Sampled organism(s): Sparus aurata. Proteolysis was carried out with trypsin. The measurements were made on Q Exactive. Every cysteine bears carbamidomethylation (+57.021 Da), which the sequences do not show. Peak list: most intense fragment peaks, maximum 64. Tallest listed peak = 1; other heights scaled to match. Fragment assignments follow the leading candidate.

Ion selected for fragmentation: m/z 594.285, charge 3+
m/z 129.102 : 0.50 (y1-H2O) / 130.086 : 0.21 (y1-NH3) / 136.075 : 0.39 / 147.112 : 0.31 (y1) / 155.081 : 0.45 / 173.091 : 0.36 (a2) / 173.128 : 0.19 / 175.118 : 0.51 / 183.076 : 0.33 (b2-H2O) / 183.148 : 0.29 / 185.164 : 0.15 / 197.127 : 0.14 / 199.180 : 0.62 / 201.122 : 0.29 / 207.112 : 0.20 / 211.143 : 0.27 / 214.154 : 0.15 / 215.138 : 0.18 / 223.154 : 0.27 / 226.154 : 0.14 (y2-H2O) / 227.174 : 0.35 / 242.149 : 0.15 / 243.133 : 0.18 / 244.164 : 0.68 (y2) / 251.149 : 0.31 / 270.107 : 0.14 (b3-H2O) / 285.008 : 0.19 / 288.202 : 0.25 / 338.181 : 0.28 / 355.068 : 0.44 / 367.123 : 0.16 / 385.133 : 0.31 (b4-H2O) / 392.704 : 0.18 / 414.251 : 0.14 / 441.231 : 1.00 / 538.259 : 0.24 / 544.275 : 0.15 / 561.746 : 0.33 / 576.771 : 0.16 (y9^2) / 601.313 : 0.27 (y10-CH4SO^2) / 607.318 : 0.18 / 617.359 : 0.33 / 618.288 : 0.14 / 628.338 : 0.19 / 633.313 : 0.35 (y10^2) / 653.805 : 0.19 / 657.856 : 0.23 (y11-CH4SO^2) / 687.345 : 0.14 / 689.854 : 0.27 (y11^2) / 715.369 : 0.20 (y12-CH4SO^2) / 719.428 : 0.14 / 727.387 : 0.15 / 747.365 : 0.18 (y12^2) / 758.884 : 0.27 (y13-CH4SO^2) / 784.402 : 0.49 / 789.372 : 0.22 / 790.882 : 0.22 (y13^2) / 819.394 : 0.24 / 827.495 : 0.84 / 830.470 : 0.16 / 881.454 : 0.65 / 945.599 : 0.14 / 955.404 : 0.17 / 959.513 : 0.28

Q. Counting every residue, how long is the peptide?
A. Its length is 15 residues.

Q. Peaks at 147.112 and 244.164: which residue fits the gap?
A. They sit 97.052 apart, and that matches proline (P) (residue mass 97.053).

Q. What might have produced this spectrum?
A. EASDLLRSELM(+15.99)M(+15.99)EPK 99%
Further peaks fit a co-eluting peptide: HLEINPDHPIVETLR, 3+, precursor 594.99. Ions: y1 175.118, b2 251.149, y2 288.202, b5 607.318, y5 617.359, b7 819.394, y7 827.495